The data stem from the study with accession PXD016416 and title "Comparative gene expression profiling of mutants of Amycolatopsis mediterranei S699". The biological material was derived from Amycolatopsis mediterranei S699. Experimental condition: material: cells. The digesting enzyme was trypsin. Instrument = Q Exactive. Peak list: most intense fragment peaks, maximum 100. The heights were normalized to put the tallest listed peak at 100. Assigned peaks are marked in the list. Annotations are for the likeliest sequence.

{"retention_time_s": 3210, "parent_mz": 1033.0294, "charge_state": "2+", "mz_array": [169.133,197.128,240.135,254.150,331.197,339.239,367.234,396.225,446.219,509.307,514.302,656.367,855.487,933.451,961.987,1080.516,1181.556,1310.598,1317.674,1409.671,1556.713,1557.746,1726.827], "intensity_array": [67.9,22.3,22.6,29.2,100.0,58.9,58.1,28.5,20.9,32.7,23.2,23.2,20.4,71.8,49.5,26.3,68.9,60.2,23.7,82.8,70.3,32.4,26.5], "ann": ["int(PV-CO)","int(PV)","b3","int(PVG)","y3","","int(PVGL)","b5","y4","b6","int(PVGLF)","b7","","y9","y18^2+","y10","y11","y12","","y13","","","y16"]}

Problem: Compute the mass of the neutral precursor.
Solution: The value is 2064.044 Da, the product of (m/z − 1.00728) and 2.

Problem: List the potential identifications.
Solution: AAPVGLFVETFGTETVDPSK [very high]

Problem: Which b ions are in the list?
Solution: b3, b5, b6 and b7.

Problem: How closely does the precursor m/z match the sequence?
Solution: +1.3 ppm, based on a calculated m/z of 1033.0280.

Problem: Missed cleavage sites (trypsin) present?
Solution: It has none.

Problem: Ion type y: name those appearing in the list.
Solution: y3, y4, y9, y10, y11, y12, y13, y16 and y18.